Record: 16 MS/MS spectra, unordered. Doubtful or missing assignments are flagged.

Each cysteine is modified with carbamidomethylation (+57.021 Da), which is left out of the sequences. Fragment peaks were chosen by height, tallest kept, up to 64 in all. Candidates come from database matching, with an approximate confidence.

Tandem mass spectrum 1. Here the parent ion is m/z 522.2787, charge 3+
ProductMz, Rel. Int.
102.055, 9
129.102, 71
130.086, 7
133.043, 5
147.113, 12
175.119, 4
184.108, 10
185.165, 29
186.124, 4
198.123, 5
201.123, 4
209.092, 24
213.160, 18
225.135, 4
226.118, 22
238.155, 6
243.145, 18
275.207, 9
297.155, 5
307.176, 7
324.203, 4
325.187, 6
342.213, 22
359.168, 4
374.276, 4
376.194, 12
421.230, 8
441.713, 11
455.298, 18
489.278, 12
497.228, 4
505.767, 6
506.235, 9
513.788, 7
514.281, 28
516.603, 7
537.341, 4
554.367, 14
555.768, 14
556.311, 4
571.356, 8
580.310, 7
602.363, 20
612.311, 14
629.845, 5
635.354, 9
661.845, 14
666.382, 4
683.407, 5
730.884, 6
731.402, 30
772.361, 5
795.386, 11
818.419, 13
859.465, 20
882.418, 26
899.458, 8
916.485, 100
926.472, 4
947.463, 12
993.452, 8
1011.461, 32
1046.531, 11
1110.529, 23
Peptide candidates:
* NKVIVESCNM[+15.9949]VKK, confident, 99%
Peak identities:
mz,ion
102.055,E immonium
129.102,y1-H2O
130.086,y1-NH3
133.043,C(cam) immonium
147.113,y1
225.135,b2-H2O
226.118,b2-NH3
243.145,b2
275.207,y2
324.203,b3-H2O
325.187,b3-NH3
342.213,b3
374.276,y3
441.713,y7^2+
455.298,b4
497.228,y8-H2O^2+
506.235,y8^2+
516.603,p-NH3^3+
537.341,b5-NH3
554.367,b5
555.768,y9^2+
571.356,y5-CH4SO
580.310,y10-CH4SO^2+
612.311,y10^2+
629.845,y11-CH4SO^2+
635.354,y5
661.845,y11^2+
666.382,b6-NH3
683.407,b6
795.386,y6
818.419,y7-CH4SO
882.418,y7
947.463,y8-CH4SO
993.452,y8-H2O
1011.461,y8
1046.531,y9-CH4SO
1110.529,y9

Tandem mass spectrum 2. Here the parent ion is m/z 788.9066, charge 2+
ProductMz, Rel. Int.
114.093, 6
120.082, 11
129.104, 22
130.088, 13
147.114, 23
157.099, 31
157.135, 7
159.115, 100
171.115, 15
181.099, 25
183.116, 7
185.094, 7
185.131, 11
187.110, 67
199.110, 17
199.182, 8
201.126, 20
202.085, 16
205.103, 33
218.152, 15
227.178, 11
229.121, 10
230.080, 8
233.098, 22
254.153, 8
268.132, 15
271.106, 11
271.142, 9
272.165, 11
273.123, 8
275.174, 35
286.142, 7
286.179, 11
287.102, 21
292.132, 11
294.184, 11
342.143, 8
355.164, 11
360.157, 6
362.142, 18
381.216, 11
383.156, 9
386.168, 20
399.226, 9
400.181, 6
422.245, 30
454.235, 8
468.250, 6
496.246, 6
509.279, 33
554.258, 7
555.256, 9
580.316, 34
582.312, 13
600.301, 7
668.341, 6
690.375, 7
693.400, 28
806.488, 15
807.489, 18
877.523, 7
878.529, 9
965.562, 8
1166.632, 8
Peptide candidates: unassigned

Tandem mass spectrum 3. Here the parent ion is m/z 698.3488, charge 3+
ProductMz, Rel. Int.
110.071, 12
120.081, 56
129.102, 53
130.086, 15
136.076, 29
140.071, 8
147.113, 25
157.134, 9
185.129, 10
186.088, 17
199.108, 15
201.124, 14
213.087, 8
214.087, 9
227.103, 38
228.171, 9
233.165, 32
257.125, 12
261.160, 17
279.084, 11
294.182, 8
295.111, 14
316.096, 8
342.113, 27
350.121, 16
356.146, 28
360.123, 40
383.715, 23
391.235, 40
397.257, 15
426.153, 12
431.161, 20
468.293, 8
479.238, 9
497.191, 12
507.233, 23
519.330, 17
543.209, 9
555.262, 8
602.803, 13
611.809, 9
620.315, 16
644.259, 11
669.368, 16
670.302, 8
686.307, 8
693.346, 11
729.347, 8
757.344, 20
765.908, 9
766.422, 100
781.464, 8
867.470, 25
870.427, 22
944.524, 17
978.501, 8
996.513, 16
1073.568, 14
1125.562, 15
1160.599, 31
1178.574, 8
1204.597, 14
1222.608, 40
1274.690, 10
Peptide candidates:
* LFFM[+15.9949]MALPEETPSNAHIK picked at isotope +1, probable, 85%
* LFFMM[+15.9949]ALPEETPSNAHIK picked at isotope +1, unlikely, 15%
Peak identities (first sequence):
mz,ion
110.071,H immonium
120.081,F immonium
129.102,y1-H2O
130.086,y1-NH3
147.113,y1
157.134,internal-AL-CO
185.129,internal-AL
186.088,internal-NA
199.108,internal-TP
227.103,internal-PE
233.165,a2
261.160,b2
279.084,internal-M[+15.9949]M
295.111,internal-FM[+15.9949]
350.121,internal-M[+15.9949]MA
356.146,internal-PEE
383.715,y7^2+
397.257,y3
426.153,internal-FM[+15.9949]M
468.293,y4
497.191,internal-FM[+15.9949]MA
507.233,internal-PSNAH
555.262,b4
602.803,y11-H2O^2+
611.809,y11^2+
620.315,internal-PSNAHI
669.368,y6
686.307,b5
693.346,b6-CH4SO
729.347,a6
757.344,b6
766.422,y7
867.470,y8
870.427,b7
978.501,y9-H2O
996.513,y9
1125.562,y10
1204.597,y11-H2O
1222.608,y11

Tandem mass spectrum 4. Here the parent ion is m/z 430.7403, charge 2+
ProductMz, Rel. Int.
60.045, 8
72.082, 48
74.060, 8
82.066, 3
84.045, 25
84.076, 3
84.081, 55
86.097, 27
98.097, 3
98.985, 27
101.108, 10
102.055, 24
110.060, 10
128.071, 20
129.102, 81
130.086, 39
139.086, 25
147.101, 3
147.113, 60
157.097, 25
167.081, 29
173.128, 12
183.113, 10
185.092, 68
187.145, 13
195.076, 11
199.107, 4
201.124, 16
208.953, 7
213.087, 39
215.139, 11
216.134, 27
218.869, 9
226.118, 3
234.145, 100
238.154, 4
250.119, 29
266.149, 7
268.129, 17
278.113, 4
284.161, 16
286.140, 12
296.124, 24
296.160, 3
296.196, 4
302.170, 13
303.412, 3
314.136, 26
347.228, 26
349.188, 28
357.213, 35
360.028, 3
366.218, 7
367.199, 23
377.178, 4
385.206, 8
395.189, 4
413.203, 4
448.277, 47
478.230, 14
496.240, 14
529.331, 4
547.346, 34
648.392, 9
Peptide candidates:
* TN[+0.9840]PVTSLK, probable, 95%
Peak identities:
mz,ion
60.045,S immonium
72.082,V immonium
74.060,a1
84.081,K-NH3 immonium
86.097,L/I immonium
101.108,K immonium
129.102,y1-H2O
130.086,y1-NH3
147.113,y1
284.161,internal-TSL-H2O
286.140,a3
296.124,b3-H2O
302.170,internal-TSL
314.136,b3
347.228,y3
385.206,a4
395.189,b4-H2O
413.203,b4
448.277,y4
496.240,b5-H2O
529.331,y5-H2O
547.346,y5

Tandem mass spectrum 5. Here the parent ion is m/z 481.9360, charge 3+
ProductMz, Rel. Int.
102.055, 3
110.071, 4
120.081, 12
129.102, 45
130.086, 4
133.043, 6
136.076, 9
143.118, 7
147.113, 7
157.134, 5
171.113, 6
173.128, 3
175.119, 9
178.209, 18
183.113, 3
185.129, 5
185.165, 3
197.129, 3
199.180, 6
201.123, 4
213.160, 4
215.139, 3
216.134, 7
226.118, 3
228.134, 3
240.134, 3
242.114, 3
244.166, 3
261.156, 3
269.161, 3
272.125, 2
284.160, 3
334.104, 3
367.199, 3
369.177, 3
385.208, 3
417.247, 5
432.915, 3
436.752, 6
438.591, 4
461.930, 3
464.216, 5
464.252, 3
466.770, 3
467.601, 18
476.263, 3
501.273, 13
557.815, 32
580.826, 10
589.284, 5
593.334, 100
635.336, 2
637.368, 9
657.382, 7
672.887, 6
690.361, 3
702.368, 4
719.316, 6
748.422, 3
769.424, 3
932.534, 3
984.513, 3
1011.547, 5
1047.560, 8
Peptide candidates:
* [+42.0106]-SKAIEALRDLER picked at isotope +1, confident, 99%
Peak identities:
mz,ion
102.055,a1
175.119,y1
240.134,b2-H2O
385.208,internal-AIEA
417.247,y3
436.752,y7^2+
438.591,y11^3+
501.273,y8^2+
557.815,y9^2+
593.334,y10^2+
657.382,y11^2+
984.513,y8-NH3

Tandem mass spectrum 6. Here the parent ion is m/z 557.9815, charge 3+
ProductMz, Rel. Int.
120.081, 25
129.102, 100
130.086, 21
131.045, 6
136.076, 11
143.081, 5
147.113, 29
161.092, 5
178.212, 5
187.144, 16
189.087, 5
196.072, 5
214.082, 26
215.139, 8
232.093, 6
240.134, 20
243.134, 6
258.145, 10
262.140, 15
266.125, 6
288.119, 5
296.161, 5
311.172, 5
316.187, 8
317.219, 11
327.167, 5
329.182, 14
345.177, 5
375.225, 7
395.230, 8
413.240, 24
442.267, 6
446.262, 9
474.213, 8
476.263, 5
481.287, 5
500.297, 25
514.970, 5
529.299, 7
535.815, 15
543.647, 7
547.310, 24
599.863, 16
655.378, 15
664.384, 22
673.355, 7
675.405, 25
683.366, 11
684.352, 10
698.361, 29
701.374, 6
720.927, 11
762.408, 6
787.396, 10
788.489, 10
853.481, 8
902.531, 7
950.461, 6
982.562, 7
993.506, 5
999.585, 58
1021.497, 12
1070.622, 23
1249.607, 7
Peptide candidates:
* [+42.0106]-STIEKAPNIKTEGLK picked at isotope +1, confident, 99%
Peak identities:
mz,ion
129.102,y1-H2O
130.086,y1-NH3
147.113,y1
187.144,internal-TI-CO
215.139,internal-TI
240.134,internal-EK-H2O
243.134,internal-IE
258.145,internal-EK
288.119,internal-TEG
311.172,internal-EKA-H2O
316.187,a3
317.219,y3
329.182,internal-EKA
442.267,internal-IEKA
446.262,y4
500.297,y9^2+
529.299,y5-H2O
535.815,y10^2+
547.310,y5
599.863,y11^2+
655.378,y12-H2O^2+
664.384,y12^2+
675.405,y6
683.366,internal-PNIKTE
720.927,y13^2+
788.489,y7
902.531,y8
982.562,y9-NH3
999.585,y9
1070.622,y10

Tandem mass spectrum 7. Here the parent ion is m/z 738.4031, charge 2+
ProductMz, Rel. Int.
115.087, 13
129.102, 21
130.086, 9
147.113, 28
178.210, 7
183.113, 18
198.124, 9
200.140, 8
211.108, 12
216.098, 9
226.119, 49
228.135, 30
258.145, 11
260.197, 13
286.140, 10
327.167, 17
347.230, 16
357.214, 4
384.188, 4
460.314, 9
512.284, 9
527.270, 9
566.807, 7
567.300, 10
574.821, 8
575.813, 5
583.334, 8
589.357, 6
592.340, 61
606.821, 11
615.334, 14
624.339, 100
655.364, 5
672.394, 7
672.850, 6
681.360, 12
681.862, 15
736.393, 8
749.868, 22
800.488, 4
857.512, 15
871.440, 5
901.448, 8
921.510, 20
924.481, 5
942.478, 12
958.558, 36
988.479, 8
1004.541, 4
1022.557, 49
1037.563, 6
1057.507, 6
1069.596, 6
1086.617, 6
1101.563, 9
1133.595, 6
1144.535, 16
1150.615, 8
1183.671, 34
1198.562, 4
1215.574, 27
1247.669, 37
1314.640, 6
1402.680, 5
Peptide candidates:
* INPQTGKM[+15.9949]ELSLK picked at isotope +1, confident, 99%
Peak identities:
mz,ion
129.102,y1-H2O
130.086,y1-NH3
147.113,y1
198.124,internal-PQ-CO
200.140,a2
211.108,b2-NH3
226.119,internal-PQ
228.135,b2
260.197,y2
327.167,internal-PQT
347.230,y3
384.188,internal-PQTG
460.314,y4
512.284,internal-PQTGK
566.807,y10-H2O^2+
567.300,y10-NH3^2+
575.813,y10^2+
589.357,y5
592.340,y11-CH4SO^2+
615.334,y11-H2O^2+
624.339,y11^2+
672.394,y6-CH4SO
672.850,y12-NH3^2+
681.360,y12^2+
681.862,y12^2+ isotope
736.393,y6
800.488,y7-CH4SO
857.512,y8-CH4SO
921.510,y8
958.558,y9-CH4SO
1004.541,y9-H2O
1022.557,y9
1086.617,y10-CH4SO
1133.595,y10-NH3
1150.615,y10
1183.671,y11-CH4SO
1247.669,y11

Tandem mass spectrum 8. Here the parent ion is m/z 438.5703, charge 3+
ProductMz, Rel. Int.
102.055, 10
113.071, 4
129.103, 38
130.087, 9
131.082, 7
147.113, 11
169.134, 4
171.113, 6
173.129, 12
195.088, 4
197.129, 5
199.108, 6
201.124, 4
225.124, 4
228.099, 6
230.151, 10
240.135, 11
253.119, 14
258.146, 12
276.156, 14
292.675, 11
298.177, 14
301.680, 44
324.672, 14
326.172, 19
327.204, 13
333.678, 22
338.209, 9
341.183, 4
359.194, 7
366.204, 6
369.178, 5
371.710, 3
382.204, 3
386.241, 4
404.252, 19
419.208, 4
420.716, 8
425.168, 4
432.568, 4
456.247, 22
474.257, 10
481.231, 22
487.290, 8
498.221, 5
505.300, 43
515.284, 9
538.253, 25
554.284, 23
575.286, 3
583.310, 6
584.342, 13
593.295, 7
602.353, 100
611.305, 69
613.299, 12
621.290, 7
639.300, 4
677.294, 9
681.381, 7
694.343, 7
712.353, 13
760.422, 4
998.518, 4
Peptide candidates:
* [+42.0106]-RKFQTILAS[+79.9663]K, probable, 90%
Peak identities:
mz,ion
129.103,y1-H2O
130.087,y1-NH3
147.113,y1
292.675,b4-H2O^2+
301.680,b4^2+
327.204,b2
371.710,y7-H3PO4^2+
420.716,y7^2+
432.568,p-H2O^3+
498.221,y4
575.286,b9-H2O^2+
584.342,b4-H2O
593.295,y5-H2O
602.353,b4
611.305,y5
694.343,y6-H2O
712.353,y6

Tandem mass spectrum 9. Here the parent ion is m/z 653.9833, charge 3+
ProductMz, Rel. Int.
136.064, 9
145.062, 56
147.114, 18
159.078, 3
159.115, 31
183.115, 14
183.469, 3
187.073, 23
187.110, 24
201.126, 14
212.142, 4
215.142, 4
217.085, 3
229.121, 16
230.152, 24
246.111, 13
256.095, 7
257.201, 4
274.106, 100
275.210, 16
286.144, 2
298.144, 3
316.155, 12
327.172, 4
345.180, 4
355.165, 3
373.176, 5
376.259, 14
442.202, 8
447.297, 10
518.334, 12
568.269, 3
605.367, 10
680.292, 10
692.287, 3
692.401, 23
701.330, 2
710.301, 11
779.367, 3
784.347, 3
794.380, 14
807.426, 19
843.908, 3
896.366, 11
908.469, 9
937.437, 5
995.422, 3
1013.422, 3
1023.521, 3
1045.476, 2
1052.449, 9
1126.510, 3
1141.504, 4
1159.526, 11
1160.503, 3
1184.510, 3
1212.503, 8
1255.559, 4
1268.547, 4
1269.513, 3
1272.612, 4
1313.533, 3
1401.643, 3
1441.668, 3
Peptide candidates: no reliable match

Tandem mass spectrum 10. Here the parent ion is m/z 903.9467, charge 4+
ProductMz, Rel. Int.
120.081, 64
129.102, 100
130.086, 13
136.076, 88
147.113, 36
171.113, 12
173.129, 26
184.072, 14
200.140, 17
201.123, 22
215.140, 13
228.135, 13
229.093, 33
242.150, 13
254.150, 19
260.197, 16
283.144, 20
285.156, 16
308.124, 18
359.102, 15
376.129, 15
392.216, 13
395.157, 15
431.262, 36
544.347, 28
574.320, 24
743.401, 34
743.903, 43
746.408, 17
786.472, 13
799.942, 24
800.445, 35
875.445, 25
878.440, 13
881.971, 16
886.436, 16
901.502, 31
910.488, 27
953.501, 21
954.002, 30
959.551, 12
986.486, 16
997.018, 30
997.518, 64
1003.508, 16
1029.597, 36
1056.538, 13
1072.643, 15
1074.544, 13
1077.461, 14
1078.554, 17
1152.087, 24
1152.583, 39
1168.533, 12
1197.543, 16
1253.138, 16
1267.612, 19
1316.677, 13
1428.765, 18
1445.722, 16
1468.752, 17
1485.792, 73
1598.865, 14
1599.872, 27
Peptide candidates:
* NNM[+15.9949]SLEEFKSIFYSSGYIGGDNLKDEILGNLK picked at isotope +1, confident, 99%
Peak identities:
mz,ion
120.081,F immonium
129.102,y1-H2O
130.086,y1-NH3
136.076,Y immonium
147.113,y1
171.113,internal-IG
173.129,internal-SL-CO
200.140,internal-NL-CO
201.123,internal-SL
228.135,internal-NL
229.093,b2
260.197,y2
285.156,internal-LGN
308.124,internal-SGY
359.102,b3-NH3
376.129,b3
395.157,internal-YSSG
431.262,y4
544.347,y5
743.401,y14^2+
743.903,y14^2+ isotope
786.472,y7
799.942,y15^2+
800.445,y15^2+ isotope
901.502,y8
953.501,y18^2+
954.002,y18^2+ isotope
997.018,y19^2+
997.518,y19^2+ isotope
1029.597,y9
1078.554,y20^2+
1152.087,y21^2+
1152.583,y21^2+ isotope
1428.765,y13
1445.722,y26-NH3^2+
1485.792,y14
1598.865,y15
1599.872,y15 isotope

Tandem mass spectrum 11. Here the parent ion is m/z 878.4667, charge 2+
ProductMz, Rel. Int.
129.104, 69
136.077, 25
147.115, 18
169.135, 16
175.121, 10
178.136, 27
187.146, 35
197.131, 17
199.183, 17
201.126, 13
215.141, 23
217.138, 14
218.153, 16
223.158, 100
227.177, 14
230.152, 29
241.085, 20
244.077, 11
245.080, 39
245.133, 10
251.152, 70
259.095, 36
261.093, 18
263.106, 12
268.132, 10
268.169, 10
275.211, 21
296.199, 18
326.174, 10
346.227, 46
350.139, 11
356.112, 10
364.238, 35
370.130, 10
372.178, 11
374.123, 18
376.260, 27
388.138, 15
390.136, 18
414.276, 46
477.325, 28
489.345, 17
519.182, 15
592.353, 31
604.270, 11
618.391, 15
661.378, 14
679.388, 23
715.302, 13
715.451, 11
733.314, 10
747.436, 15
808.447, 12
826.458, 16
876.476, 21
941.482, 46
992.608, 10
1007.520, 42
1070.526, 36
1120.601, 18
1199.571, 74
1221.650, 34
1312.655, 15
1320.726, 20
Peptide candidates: no peptide assigned

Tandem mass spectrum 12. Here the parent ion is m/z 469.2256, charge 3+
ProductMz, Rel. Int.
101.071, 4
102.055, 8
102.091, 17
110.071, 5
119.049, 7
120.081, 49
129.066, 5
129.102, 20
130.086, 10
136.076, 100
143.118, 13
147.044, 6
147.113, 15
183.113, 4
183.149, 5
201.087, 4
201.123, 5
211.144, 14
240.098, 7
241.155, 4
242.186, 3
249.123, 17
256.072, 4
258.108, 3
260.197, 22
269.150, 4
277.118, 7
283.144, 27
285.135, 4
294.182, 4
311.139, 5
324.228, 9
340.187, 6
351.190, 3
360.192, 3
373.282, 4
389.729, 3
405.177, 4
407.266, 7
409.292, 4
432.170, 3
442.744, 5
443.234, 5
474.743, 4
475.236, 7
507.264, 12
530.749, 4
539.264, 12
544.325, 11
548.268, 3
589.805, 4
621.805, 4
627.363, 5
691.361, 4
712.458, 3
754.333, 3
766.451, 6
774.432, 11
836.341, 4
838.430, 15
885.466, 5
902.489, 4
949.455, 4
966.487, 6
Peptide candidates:
* YFEQFM[+15.9949]HFLK, confident, 99%
Peak identities:
mz,ion
101.071,Q immonium
102.055,E immonium
110.071,H immonium
120.081,F immonium
129.102,y1-H2O
130.086,y1-NH3
136.076,Y immonium
147.113,y1
240.098,internal-EQ-H2O
242.186,y2-H2O
249.123,internal-FE-CO
258.108,internal-EQ
260.197,y2
277.118,internal-FE
283.144,a2
285.135,internal-HF
311.139,b2
405.177,internal-FEQ
407.266,y3
432.170,internal-FM[+15.9949]H
475.236,y7-NH3^2+
539.264,y8-H2O^2+
544.325,y4
548.268,y8^2+
589.805,y9-CH4SO^2+
621.805,y9^2+
627.363,y5-CH4SO
691.361,y5
774.432,y6-CH4SO
838.430,y6
902.489,y7-CH4SO
949.455,y7-NH3
966.487,y7

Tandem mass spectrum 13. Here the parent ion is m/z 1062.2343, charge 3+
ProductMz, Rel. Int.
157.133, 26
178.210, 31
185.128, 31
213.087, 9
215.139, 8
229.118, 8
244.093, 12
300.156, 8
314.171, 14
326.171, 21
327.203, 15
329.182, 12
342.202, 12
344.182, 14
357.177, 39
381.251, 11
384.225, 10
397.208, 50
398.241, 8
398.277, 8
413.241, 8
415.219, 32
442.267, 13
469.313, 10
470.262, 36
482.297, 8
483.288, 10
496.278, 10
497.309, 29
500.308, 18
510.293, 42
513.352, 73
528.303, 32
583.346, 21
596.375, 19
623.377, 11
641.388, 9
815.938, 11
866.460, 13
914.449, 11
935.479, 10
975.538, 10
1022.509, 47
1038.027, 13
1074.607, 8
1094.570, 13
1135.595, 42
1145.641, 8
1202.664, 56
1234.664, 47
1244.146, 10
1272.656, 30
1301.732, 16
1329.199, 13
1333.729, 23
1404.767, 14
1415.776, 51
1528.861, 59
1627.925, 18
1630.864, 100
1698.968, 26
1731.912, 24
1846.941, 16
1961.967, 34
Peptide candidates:
* ALETLIGADIIIDDTPEAVVISCFDPIRK, confident, 99%
Peak identities:
mz,ion
157.133,a2
185.128,b2
213.087,internal-DP
215.139,internal-TL
229.118,internal-DI
244.093,internal-GAD
300.156,internal-ADI
314.171,b3
326.171,internal-DPI
342.202,internal-DII
344.182,internal-LET
357.177,internal-IGAD
397.208,b4-H2O
413.241,internal-ADII
415.219,b4
496.278,internal-PEAVV
500.308,a5
510.293,b5-H2O
513.352,y4
528.303,b5
623.377,b6-H2O
641.388,b6
815.938,y14^2+
866.460,y15^2+
935.479,y7
1022.509,y8
1038.027,y18^2+
1094.570,y19^2+
1135.595,y9
1234.664,y10
1244.146,y22^2+
1272.656,y23^2+
1329.199,y24^2+
1333.729,y11
1404.767,y12
1630.864,y14
1731.912,y15
1846.941,y16
1961.967,y17

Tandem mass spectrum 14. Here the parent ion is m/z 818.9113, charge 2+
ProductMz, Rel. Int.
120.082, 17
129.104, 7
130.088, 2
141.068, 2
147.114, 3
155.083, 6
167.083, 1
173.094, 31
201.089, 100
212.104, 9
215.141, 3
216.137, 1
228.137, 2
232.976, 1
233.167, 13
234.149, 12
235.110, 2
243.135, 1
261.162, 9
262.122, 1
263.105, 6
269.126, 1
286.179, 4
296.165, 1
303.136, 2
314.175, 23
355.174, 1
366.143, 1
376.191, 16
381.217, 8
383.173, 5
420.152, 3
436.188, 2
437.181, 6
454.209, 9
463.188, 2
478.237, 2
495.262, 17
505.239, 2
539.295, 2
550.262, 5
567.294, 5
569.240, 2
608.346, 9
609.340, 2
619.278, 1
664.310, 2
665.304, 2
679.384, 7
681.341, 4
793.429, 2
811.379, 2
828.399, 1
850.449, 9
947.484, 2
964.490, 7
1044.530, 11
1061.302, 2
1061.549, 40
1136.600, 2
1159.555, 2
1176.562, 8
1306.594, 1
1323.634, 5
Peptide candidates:
* AEIFN[+0.9840]PNGNALNFSK, confident, 99%
Peak identities:
mz,ion
120.082,F immonium
129.104,y1-H2O
130.088,y1-NH3
147.114,y1
173.094,a2
201.089,b2
212.104,internal-PN
215.141,internal-EI-CO
216.137,y2-H2O
228.137,internal-LN
233.167,internal-IF-CO
234.149,y2
235.110,internal-FS
243.135,internal-EI
261.162,internal-IF
262.122,internal-NF
263.105,internal-FN[+0.9840]
269.126,internal-PNG
286.179,a3
296.165,b3-H2O
314.175,b3
376.191,internal-IFN[+0.9840]
381.217,y3
383.173,internal-PNGN
454.209,internal-PNGNA
478.237,y4-NH3
495.262,y4
505.239,internal-EIFN[+0.9840]
567.294,internal-PNGNAL
608.346,y5
609.340,y5 isotope
679.384,y6
793.429,y7
850.449,y8
964.490,y9
1044.530,y10-NH3
1061.549,y10
1159.555,y11-NH3
1323.634,y12

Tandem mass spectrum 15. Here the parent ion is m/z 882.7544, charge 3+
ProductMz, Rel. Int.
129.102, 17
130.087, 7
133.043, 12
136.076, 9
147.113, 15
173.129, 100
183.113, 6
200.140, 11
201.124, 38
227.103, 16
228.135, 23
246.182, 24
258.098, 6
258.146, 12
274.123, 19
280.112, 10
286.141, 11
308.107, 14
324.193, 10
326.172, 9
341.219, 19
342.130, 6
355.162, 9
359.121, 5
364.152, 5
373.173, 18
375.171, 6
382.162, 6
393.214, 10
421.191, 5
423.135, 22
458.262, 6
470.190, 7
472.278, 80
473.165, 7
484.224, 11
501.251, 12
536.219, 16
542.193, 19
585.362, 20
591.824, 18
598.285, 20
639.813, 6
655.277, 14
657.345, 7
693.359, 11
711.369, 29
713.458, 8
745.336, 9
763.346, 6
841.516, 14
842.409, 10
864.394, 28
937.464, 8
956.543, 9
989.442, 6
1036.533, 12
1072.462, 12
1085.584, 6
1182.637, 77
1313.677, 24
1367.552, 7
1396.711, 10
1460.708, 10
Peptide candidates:
* SLGDLNNDENLM[+15.9949]MPEDQKLPEVK picked at isotope +1, confident, 98%
Peak identities:
mz,ion
129.102,y1-H2O
130.087,y1-NH3
147.113,y1
173.129,a2
183.113,b2-H2O
200.140,internal-LN-CO
201.124,b2
227.103,internal-PE
228.135,internal-LN
246.182,y2
258.146,b3
286.141,internal-LGD
326.172,internal-PEV
342.130,internal-PED
355.162,b4-H2O
359.121,internal-NDE
373.173,b4
375.171,internal-NLM[+15.9949]
470.190,internal-PEDQ
472.278,y4
473.165,internal-NNDE
585.362,y5
591.824,y10^2+
598.285,internal-PEDQK
657.345,y11^2+
711.369,internal-PEDQKL
713.458,y6
841.516,y7
956.543,y8
1072.462,b10
1085.584,y9
1182.637,y10
1313.677,y11
1396.711,y12-CH4SO
1460.708,y12

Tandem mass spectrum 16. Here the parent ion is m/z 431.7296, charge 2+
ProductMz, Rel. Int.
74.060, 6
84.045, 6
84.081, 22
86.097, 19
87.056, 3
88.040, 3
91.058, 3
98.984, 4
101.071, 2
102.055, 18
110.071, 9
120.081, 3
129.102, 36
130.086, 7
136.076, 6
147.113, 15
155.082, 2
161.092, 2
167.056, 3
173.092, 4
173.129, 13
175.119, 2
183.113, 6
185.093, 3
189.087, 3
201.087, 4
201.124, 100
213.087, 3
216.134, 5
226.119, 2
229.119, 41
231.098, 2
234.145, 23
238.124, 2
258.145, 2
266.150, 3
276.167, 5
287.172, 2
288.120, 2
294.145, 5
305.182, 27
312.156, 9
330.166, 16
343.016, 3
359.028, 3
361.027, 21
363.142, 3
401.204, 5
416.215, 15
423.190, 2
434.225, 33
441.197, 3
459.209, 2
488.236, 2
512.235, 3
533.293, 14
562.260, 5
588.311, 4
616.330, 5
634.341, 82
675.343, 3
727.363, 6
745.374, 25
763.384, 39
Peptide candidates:
* IN[+0.9840]SIEASK, confident, 99%
Peak identities:
mz,ion
84.045,E-H2O immonium
84.081,K-NH3 immonium
86.097,L/I immonium
102.055,E immonium
129.102,y1-H2O
130.086,y1-NH3
147.113,y1
173.092,internal-EA-CO
201.087,internal-EA
201.124,a2
216.134,y2-H2O
229.119,b2
234.145,y2
287.172,y3-H2O
288.120,internal-EAS
305.182,y3
312.156,internal-SIE-H2O
330.166,internal-SIE
401.204,internal-SIEA
416.215,y4-H2O
434.225,y4
616.330,y6-H2O
634.341,y6

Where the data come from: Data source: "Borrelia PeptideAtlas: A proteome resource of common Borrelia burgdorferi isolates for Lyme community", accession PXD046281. Material from Borreliella burgdorferi was analysed.